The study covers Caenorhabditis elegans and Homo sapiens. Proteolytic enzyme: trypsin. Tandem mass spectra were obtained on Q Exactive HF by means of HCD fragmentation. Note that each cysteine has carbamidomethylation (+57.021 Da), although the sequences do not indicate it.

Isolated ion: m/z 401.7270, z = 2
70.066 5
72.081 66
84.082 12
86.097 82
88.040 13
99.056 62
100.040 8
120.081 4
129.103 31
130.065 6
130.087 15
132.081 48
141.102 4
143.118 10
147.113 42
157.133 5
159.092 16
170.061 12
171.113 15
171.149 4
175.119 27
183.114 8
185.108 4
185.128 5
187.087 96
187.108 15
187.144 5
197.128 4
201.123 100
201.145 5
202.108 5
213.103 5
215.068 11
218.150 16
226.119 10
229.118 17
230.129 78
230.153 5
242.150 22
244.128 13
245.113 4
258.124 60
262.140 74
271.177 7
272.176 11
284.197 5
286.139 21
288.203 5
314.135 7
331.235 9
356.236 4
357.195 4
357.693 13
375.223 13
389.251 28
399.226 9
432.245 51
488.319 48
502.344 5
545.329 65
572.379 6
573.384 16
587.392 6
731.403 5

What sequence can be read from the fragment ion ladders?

Neutral precursor mass: 801.439 Da, from m/z 401.7270 at charge 2+.

Stepping through the y ions from the C-terminus, beginning from water plus a proton (19.018):
y1 147.113: +128.095 = K
y2 262.140: +115.027 = D
y3 375.223: +113.083 = L/I
y4 432.245: +57.022 = G
y5 545.329: +113.084 = L/I
y6 731.403: +186.074 = W
The last y ion falls 71.04 short of MH+, which corresponds to A

The match is the peptide AWLGIDK. Its calculated mass is 801.438 Da. The ladders do not distinguish L from I.

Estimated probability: 0.99
Labelled peaks: 84.082 is immonium K-NH3; 86.097 is immonium L/I; 88.040 is immonium D; 129.103 is y1-H2O; 130.087 is y1-NH3; 147.113 is y1; 159.092 is immonium W; 230.129 is a2; 244.128 is y2-H2O; 245.113 is y2-NH3; 258.124 is b2; 262.140 is y2; 284.197 is LGI internal; 286.139 is GID internal; 357.195 is WLG internal; 357.693 is y6-NH3++; 375.223 is y3; 399.226 is LGID internal; 432.245 is y4; 545.329 is y5; 731.403 is y6